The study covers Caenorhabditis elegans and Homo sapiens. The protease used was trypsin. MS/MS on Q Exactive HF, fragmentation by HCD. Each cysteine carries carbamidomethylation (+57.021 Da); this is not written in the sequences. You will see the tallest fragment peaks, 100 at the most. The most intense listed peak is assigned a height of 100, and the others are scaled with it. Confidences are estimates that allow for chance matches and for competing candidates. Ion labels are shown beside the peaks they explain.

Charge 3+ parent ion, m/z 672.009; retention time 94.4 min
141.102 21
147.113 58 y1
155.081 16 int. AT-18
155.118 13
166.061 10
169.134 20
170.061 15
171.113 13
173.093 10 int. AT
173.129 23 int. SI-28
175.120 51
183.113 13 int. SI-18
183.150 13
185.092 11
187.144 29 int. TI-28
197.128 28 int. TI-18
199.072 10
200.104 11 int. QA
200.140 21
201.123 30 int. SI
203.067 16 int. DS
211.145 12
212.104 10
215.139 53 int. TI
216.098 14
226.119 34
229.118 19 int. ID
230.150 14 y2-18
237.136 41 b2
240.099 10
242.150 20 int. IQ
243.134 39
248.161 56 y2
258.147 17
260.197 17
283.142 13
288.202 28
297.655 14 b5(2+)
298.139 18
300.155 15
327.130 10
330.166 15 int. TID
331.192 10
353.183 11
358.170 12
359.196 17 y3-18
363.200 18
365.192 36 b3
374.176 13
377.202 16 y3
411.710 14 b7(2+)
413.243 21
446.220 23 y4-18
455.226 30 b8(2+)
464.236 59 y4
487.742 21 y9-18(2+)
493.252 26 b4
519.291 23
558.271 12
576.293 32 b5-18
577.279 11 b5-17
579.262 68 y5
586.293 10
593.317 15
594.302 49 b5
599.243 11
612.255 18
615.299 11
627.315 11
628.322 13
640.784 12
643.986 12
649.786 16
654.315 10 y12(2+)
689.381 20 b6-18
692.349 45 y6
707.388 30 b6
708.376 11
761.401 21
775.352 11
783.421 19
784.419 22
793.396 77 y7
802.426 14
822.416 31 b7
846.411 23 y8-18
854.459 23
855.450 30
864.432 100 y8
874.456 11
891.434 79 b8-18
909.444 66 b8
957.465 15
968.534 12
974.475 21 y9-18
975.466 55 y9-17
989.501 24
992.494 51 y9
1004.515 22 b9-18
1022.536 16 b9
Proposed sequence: VHQQTIDSIQATLDSETK
Match probability: 0.99
Formula: C84H140N24O33
Calculated monoisotopic mass: 2013.0015 Da
Share of listed intensity explained: 63%
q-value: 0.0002
Protein match: Myosin-2 (myo-2, P12845)
Location: 1605-1622
Protein's organism: Caenorhabditis elegans
Observed mass: 2013.005 Da
Residues the ladder does not order: V1-H2